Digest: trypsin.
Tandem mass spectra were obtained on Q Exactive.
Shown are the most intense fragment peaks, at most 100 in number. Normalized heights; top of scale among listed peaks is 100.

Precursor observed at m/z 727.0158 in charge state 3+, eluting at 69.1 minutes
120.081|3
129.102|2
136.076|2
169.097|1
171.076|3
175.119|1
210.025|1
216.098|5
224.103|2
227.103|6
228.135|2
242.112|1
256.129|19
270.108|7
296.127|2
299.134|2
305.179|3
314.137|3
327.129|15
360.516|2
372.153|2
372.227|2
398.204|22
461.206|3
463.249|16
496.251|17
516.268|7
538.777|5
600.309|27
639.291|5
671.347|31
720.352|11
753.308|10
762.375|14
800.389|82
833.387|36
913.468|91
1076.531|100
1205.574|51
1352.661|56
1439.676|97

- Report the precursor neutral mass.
  Neutral mass = 3 × (m/z − 1.00728) = 2178.026 Da.

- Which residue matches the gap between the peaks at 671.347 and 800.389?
  A difference of 129.042 is observed; it matches glutamate (E), residue mass 129.043.

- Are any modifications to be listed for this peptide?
  Modifications to report: none.

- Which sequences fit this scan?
  QSAGVAPESFEYIEAHGTGTK [99%]

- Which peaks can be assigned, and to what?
  imm(F) (120.08), y1-H2O+ (129.10), imm(Y) (136.08), internal AP (169.10), b2+ (216.10), internal PE (227.10), internal AGV (228.14), b3-NH3+ (270.11), y3+ (305.18), b4-NH3+ (327.13), y5+ (463.25), b6-H2O+ (496.25), y10++ (538.78), y6+ (600.31), y7+ (671.35), y13++ (720.35), internal PESFEY (753.31), y8+ (800.39), y15++ (833.39), y9+ (913.47), y10+ (1076.53), y11+ (1205.57), y12+ (1352.66), y13+ (1439.68)

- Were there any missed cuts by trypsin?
  Zero.